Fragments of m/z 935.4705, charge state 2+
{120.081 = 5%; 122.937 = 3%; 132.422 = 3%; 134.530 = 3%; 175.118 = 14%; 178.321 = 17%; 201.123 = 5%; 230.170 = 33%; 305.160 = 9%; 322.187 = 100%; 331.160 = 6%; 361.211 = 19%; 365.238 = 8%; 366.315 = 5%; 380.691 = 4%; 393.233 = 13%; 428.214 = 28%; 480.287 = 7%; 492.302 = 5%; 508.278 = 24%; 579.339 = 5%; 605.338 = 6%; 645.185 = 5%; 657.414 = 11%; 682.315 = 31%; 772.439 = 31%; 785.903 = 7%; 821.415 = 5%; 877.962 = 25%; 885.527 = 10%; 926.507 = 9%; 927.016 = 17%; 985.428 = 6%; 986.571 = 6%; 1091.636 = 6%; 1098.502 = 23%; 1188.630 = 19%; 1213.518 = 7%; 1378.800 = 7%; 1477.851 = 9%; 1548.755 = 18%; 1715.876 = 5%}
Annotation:
mz,ion
175.118,y1
322.187,y2
682.315,y6
985.428,y9
1098.502,y10
1213.518,y11
785.903,y12^2+
821.415,y13^2+
877.962,y14^2+
657.414,b4
772.439,b5
885.527,b6
986.571,b7
1188.630,b9
1548.755,b13
305.160,y2-NH3
201.123,a2
120.081,F immonium
230.170,whole tag
Candidate sequences:
#1 DLAK(+229.16)DITSDTSGDFR	99%
Modifications: a TMT 6/10/11-plex tag on K4
Formula: C76[13C]4H129N20[15N]O30
Calculated mass: 1868.9319 Da
Mass error: -2.9 ppm
Bonds covered: 10 of 14
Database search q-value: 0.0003
Protein match: Annexin A1 (ANXA1, P04083)
Protein's organism: Homo sapiens
Measured neutral mass: 1868.926 Da

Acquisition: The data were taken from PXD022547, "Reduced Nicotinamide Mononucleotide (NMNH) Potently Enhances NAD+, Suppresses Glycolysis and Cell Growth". Sampled organism(s): Homo sapiens. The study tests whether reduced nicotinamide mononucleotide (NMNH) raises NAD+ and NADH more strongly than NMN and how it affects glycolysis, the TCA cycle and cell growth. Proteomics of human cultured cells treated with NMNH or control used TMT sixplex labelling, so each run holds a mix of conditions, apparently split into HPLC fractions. Recorded for this sample: material: cultured cells. Protease used: trypsin. The fragmentation method was HCD, and the measurements were made on Orbitrap Fusion Lumos.